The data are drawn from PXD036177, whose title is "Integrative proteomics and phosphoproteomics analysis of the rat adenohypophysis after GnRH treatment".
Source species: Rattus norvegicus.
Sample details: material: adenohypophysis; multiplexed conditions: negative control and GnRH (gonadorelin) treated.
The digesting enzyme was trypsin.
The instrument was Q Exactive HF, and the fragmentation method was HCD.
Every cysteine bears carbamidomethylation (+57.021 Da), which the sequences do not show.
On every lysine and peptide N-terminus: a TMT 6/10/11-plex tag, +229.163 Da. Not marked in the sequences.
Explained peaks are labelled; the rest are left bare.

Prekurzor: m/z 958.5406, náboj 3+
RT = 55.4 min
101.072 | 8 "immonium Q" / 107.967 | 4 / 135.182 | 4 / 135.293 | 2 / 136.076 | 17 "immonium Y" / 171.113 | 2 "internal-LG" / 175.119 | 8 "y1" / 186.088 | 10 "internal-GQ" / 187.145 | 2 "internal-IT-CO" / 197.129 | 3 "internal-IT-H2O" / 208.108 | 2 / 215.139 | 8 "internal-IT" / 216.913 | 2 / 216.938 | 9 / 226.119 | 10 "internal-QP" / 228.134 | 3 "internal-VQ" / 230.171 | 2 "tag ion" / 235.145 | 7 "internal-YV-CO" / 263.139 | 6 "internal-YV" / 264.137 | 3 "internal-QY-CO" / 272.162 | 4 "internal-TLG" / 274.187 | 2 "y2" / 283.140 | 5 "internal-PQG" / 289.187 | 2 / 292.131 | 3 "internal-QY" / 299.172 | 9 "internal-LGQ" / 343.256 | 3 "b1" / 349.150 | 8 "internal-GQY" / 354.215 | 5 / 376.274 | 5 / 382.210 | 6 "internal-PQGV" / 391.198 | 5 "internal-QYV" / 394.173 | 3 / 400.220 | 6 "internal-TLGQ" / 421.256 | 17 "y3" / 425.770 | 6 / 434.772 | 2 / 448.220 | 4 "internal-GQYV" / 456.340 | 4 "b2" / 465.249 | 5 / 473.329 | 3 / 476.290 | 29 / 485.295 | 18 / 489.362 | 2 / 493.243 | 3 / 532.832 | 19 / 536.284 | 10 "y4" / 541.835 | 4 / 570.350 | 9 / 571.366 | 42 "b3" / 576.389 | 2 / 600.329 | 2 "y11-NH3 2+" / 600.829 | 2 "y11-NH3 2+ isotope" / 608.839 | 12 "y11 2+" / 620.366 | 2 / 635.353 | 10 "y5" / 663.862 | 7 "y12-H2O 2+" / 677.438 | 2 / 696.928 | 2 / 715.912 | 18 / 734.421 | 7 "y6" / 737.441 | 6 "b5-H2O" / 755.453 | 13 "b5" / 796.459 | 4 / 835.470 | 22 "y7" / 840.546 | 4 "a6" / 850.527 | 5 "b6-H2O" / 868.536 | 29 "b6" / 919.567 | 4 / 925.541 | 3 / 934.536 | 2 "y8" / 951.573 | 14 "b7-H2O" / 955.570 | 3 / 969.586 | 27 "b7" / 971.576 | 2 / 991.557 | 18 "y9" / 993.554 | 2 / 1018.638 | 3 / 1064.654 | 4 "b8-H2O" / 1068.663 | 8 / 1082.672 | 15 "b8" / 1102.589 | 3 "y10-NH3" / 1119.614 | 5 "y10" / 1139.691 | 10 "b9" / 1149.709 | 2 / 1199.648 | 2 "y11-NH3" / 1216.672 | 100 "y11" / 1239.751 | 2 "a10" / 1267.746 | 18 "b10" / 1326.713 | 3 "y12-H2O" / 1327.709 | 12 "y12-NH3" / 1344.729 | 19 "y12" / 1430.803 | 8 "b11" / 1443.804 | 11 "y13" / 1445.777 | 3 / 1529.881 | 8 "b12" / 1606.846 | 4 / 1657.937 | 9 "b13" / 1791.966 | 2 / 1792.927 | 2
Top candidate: LLDPSITLGQYVQPQGVTVVDFVR
Assignment confidence: 0.99
Competing matches: none close
Modifications: only the fixed ones; Formula: C129[13C]4H214N31[15N]O38; Share of listed intensity explained: 75%; Neutral mass: 2872.600 Da; Cleavage: one end was not made by the enzyme